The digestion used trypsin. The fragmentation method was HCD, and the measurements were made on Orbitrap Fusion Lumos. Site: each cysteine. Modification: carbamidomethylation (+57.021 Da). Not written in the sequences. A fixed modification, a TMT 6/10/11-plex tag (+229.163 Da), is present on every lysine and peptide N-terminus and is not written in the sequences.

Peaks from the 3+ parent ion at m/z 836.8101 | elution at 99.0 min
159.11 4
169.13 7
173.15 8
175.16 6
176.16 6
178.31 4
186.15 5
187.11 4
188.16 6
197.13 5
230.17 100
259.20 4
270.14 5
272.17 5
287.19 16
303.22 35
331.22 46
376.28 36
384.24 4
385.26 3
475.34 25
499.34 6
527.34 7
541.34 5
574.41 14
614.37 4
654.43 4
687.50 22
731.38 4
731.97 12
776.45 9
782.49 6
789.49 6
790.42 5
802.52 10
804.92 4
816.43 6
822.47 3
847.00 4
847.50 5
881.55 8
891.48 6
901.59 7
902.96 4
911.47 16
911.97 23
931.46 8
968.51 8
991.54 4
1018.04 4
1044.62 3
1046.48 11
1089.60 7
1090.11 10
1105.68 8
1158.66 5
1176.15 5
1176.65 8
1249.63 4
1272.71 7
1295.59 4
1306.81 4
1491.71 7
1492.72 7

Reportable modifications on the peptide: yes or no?
The answer is no.

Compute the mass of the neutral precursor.
(m/z − 1.00728) × 3 = 2507.408 Da.

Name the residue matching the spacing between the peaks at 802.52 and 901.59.
Gap: 99.07 | Match: valine (V) | Residue mass: 99.07

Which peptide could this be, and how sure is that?
1. TPVSSDDDKGFVDLVVK | near certain, 99%

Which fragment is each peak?
159.11 int. VS-CO | 169.13 int. PV-CO | 187.11 int. VS | 197.13 int. PV | 230.17 tag ion | 303.22 a(1) | 331.22 b(1) | 376.28 y(1) | 475.34 y(2) | 499.34 a(3) | 527.34 b(3) | 574.41 y(3) | 614.37 b(4) | 687.50 y(4) | 731.97 y(9)²⁺ | 789.49 y(10)²⁺ | 802.52 y(5) | 816.43 b(6) | 847.00 y(11)²⁺ | 847.50 y(11)²⁺ isotope | 901.59 y(6) | 911.47 b(13)²⁺ | 911.97 b(13)²⁺ isotope | 931.46 b(7) | 991.54 y(14)²⁺ | 1046.48 b(8) | 1089.60 y(16)²⁺ | 1090.11 y(16)²⁺ isotope | 1105.68 y(8)

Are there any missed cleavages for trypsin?
The count is 1, after K9.